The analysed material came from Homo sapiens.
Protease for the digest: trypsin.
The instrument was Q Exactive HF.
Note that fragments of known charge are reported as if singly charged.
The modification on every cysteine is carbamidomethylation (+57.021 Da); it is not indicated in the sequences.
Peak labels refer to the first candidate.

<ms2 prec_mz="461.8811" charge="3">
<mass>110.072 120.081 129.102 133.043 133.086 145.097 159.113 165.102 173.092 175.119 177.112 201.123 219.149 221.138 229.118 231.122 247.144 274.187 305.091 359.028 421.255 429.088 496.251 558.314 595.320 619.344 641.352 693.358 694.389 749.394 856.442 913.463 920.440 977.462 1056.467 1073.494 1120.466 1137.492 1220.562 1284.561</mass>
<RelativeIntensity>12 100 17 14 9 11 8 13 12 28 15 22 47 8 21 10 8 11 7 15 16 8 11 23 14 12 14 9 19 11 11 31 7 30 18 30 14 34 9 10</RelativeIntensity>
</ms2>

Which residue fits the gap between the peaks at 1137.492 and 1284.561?
Gap of 147.069 observed, consistent with residue mass 147.068 for phenylalanine (F).

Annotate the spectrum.
y1 +R (175.12), y2 +V (274.19), y3 +F (421.26), y4 +H (558.31), y7 +SQM[Oxidation] (920.44), y8 +G (977.46), y9 +C (1137.49), y10 +F (1284.56), b2 +VF (247.14), y5-CH4SO (641.35), y7-CH4SO (856.44), y8-CH4SO (913.46), y9-CH4SO (1073.49), y9-NH3 (1120.47), y10-CH4SO (1220.56), a2 (219.15), int. CGS (305.09), immonium H (110.07), immonium F (120.08), immonium C(cam) (133.04)

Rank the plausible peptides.
1. VFCGSQM[Oxidation]HFVR (prob. 99%)

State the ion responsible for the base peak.
That's immonium F at m/z 120.081, in other words the immonium ion of phenylalanine.

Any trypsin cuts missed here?
None were missed.